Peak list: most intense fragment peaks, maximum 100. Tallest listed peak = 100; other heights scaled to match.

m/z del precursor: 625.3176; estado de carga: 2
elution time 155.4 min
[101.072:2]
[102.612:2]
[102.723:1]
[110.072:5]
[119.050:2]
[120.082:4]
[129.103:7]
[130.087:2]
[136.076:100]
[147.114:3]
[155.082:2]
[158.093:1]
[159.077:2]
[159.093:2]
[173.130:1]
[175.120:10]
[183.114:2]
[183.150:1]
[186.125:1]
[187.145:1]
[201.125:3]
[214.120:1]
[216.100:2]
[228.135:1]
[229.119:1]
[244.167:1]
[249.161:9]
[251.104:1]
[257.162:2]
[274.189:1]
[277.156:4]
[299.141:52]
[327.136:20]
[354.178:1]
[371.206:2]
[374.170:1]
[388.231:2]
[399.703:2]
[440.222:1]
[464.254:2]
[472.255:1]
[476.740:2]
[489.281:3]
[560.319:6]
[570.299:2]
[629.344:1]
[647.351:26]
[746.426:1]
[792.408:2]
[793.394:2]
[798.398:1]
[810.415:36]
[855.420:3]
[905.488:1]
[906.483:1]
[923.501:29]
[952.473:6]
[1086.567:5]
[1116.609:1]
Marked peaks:
* 175.120 = y1 +R
* 274.189 = y2 +V
* 388.231 = y3 +N
* 489.281 = y4 +T
* 560.319 = y5 +A
* 647.351 = y6 +S
* 810.415 = y7 +Y
* 923.501 = y8 +L
* 1086.567 = y9 +Y
* 327.136 = b2 +YY
* 440.222 = b3 +L
* 158.093 = y1-NH3
* 257.162 = y2-NH3
* 371.206 = y3-NH3
* 472.255 = y4-NH3
* 629.344 = y6-H2O
* 792.408 = y7-H2O
* 793.394 = y7-NH3
* 905.488 = y8-H2O
* 299.141 = a2
* 159.077 = internal SA
* 186.125 = internal NV-CO
* 214.120 = internal NV
* 216.100 = internal TN
* 249.161 = internal YL-CO
* 251.104 = internal YS
* 277.156 = internal YL
* 374.170 = internal SATN
* 136.076 = imm(Y)
Top candidate: YYLYSATNVR
Confidence: high, 99%
Modified residues: none | Elemental formula: C58H84N14O17 | Theoretical neutral mass: 1248.6139 Da | Precursor error: +5.4 ppm | Matched intensity: 83% | Bonds covered: 9 of 9 | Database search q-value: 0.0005 | Measured neutral mass: 1248.621 Da | Order not fixed by the main ion series: none

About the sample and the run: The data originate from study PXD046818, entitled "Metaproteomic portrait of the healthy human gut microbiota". Re-analysis of ten public label-free fecal metaproteomics datasets from healthy adults across several countries, aiming to define core and variable gut microbial functions and taxon contributions to metabolic pathways. Results are rank-based or averaged across datasets because preparation and analytical methods differ. Fecal samples from existing datasets; LC-MS/MS data-dependent label-free acquisition on Orbitrap instruments, no subcellular or offline peptide fractionation; preparation per original studies. Recorded for this sample: organism: human gut metagenome; material: feces; clinical group: healthy. Peptides were produced with trypsin as the protease. MS2 spectra: HCD, acquired on orbitrap.